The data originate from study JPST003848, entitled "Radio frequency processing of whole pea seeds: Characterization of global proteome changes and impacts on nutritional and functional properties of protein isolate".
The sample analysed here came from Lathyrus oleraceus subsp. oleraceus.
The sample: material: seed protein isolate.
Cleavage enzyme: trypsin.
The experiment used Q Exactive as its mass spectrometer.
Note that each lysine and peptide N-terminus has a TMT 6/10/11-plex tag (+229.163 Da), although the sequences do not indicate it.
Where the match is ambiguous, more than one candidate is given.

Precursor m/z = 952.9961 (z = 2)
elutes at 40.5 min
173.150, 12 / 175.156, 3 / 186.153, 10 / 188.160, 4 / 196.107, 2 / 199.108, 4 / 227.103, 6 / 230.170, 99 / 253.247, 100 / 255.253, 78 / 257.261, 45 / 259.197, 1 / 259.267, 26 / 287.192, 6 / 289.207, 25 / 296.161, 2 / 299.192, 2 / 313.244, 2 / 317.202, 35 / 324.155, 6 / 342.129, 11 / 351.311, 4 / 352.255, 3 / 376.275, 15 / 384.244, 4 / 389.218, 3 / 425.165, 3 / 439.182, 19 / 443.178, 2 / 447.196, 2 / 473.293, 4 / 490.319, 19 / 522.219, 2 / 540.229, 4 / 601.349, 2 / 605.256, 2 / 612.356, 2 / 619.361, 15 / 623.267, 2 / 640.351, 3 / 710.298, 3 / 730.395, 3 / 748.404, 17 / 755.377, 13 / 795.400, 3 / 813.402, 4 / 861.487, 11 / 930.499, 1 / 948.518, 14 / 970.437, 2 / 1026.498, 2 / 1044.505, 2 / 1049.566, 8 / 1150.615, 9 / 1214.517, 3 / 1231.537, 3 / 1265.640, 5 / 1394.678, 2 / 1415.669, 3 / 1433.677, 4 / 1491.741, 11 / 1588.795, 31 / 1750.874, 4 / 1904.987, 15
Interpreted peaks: y1+ 376.275; y2+ 490.319; y3+ 619.361; y4+ 748.404; y5+ 861.487; y6+ 948.518; y7+ 1049.566; y8+ 1150.615; y9+ 1265.640; y10+ 1394.678; y11+ 1491.741; y12+ 1588.795; b1+ 317.202; b4+ 640.351; b5+ 755.377; b8+ 1044.505; b11+ 1415.669; y2-NH3+ 473.293; y3-H2O+ 601.349; y4-H2O+ 730.395; b8-H2O+ 1026.498; a1+ 289.207; a4+ 612.356; p+ 1904.987; int(PPE) 324.155; int(PED) 342.129; int(PPED) 439.182; int(PEDT) 443.178; int(PPEDT) 540.229; intact tag 230.170
Likeliest peptide: SPPEDTTSLEENK
Conf.: confident
Elemental formula: C75[13C]8H135N17[15N]2O31
Calculated monoisotopic mass: 1903.9780 Da
Precursor mass error: -0.2 ppm
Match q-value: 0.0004
Observed mass: 1903.978 Da
Residues whose order the peaks leave open: none